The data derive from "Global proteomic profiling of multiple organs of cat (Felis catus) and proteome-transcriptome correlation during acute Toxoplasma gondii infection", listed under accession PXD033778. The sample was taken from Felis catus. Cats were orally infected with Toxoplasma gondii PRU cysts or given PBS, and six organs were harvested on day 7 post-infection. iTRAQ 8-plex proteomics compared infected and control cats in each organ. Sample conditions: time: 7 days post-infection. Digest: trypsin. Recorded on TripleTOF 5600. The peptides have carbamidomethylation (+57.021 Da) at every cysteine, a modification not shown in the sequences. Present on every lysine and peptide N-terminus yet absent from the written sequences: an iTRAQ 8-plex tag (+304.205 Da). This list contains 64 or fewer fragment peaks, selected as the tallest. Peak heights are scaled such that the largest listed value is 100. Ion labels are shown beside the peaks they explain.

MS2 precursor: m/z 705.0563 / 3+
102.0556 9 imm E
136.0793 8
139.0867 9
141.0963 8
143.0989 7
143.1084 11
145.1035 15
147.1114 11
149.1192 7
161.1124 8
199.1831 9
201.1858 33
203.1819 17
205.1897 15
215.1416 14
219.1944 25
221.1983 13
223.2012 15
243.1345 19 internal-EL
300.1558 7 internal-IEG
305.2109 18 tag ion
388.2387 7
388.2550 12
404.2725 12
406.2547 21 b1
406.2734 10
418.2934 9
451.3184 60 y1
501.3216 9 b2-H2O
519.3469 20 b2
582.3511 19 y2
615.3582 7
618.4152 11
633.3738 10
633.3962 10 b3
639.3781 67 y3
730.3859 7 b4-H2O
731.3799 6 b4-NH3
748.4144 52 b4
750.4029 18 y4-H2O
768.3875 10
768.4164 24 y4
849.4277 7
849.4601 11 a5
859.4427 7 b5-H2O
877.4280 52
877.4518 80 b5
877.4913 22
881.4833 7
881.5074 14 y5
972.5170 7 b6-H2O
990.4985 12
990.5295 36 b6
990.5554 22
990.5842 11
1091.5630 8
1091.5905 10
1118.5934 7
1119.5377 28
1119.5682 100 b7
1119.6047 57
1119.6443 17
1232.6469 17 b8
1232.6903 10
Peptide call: TLNDELEIIEGMK (very high)
PTMs: only the fixed ones
Mass error: -6.0 ppm
Explained intensity: 52%
Backbone bonds with an ion: 12 of 12
Protein match: 60 kDa heat shock protein, mitochondrial (A0ABI7YC12)
Protein positions: 196-208
Protein's organism: Felis catus
Measured neutral mass: 2112.147 Da